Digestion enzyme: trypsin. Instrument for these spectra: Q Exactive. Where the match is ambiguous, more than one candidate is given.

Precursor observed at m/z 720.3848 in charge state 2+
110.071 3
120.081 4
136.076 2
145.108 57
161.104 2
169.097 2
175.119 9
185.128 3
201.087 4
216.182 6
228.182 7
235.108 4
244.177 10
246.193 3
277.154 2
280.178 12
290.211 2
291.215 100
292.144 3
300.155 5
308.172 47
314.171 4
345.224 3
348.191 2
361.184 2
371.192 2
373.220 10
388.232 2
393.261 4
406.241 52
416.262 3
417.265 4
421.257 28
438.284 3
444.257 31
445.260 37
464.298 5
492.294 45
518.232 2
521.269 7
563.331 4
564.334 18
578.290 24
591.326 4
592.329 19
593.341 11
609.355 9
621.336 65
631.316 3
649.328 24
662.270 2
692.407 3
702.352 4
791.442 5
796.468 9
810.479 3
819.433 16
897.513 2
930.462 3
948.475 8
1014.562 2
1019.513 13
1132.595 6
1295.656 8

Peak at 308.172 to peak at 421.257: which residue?
Gap 113.085: leucine or isoleucine (L/I), residue mass 113.084.

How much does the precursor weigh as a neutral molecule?
1438.755 Da, which is the difference m/z − 1.00728 multiplied by 2.

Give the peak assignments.
136.076: immonium Y | 145.108: tag ion | 185.128: internal LA | 201.087: internal AE | 280.178: a1 | 291.215: y1 | 300.155: internal AEV | 308.172: b1 | 314.171: internal LAE | 371.192: internal AEVA | 388.232: y2-18 | 393.261: a2 | 406.241: y2 | 421.257: b2 | 464.298: a3 | 492.294: b3 | 521.269: y3 | 578.290: y4 | 593.341: a4 | 621.336: b4 | 631.316: y5-18 | 649.328: y5 | 702.352: y6-18 | 791.442: b6 | 819.433: y7 | 930.462: y8-18 | 948.475: y8 | 1019.513: y9 | 1132.595: y10

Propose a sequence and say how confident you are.
(+144.10)-YLAEVAAGDDK(+144.10) - 99%

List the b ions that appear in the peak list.
b1, b2, b3, b4 and b6.

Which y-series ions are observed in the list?
y1, y2, y3, y4, y5, y7, y8, y9 and y10.